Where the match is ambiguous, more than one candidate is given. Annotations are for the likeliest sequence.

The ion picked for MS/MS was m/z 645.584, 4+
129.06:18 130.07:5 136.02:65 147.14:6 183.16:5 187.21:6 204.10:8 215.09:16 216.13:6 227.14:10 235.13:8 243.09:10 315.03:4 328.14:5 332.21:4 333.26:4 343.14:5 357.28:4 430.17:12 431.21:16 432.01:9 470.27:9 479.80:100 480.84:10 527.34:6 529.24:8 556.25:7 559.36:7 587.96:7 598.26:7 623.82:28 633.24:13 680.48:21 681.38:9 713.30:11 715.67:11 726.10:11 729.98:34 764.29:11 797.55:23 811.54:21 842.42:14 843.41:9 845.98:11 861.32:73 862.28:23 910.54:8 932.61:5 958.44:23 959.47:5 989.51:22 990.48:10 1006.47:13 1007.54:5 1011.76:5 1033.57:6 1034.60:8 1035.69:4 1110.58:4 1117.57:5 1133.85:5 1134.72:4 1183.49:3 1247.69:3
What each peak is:
147.14  y1 +K
204.10  y2 +G
333.26  y3 +E
430.17  y4 +P
764.29  y7 +GYN
861.32  y8 +P
431.21  y8++
958.44  y9 +P
479.80  y9++
527.34  b5
598.26  b6 +A
713.30  b7 +D
357.28  b7++
842.42  b8 +E
989.51  b9 +F
1117.57  b10 +K
559.36  b10++
623.82  b11++ +E
680.48  b12++ +L
729.98  b13++ +V
811.54  b14++ +Y
315.03  y3-H2O
129.06  a1 or y1-H2O
136.02  Imm-Y
843.41  b8 M+1
862.28  y8 M+1
959.47  y9 M+1
990.48  b9 M+1
Suggested sequence: RLGSLADEFKELVYPPGYNPEGK, high, 99%
Formula: C118H179N29O36 | Share of listed intensity explained: 67% | Bonds covered: 16 of 22 | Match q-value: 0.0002 | From protein: X-ray repair cross-complementing protein 6 (Xrcc6, P23475) | Protein positions: 515-537 | Order taken from the database: R1-L5, G17-N19

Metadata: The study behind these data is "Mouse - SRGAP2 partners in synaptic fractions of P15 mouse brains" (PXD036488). Sample: Mus musculus. Experimental condition: strain: Swiss; material: brain synaptic membrane fraction; time: postnatal day 15; extract: co-immunoprecipitation, on-bead tryptic digest. Digest: trypsin. The instrument was Orbitrap Fusion, and the fragmentation method was HCD. Fragment masses are of low resolution, good to about 0.5 m/z.